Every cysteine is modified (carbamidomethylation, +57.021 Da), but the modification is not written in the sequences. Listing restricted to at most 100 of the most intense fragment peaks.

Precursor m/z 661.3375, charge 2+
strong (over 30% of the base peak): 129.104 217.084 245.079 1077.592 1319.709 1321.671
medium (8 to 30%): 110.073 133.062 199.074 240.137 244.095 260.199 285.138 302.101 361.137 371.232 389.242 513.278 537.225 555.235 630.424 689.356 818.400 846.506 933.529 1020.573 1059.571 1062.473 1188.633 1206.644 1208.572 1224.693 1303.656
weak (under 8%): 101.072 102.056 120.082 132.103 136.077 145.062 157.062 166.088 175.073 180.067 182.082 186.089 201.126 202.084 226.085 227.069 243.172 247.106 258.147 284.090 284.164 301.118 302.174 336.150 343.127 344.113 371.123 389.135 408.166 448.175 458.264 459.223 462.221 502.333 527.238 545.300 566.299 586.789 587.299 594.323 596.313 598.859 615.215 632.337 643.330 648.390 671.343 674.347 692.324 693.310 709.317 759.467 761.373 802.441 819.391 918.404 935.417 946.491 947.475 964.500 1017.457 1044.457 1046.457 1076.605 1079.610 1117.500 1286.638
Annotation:
  132.10 y1 +L
  260.20 y2 +K
  389.24 y3 +Q[+0.9840]
  502.33 y4 +I
  630.42 y5 +K
  759.47 y6 +E
  846.51 y7 +S
  933.53 y8 +S
  1020.57 y9 +S
  1077.59 y10 +G
  1206.64 y11 +Q[+0.9840]
  245.08 b2 +DQ[+0.9840]
  302.10 b3 +G
  389.14 b4 +S
  1062.47 b10
  243.17 y2-17
  371.23 y6-18(2+)
  458.26 y8-18(2+)
  1059.57 y10-18
  1188.63 y11-18
  227.07 b2-18
  284.09 b3-18
  371.12 b4-18
  1044.46 b10-18
  586.79 b11-18(2+)
  217.08 a2
  361.14 a4
  102.06 immonium E
Proposed sequence: DQ[+0.9840]GSSSEKIQ[+0.9840]KL
Conf.: 95%
Formula: C54H92N14O24
Monoisotopic mass: 1320.6409 Da
Explained intensity: 37%
Bonds covered: 11 of 11
Organism: Bos taurus
Stretches of unproven order: none

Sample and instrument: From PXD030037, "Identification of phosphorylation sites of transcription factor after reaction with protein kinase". Source organism: Malus domestica. Conditions of this sample: extract: in-gel chymotrypsin digest. Digested with chymotrypsin. Which instrument? Q Exactive.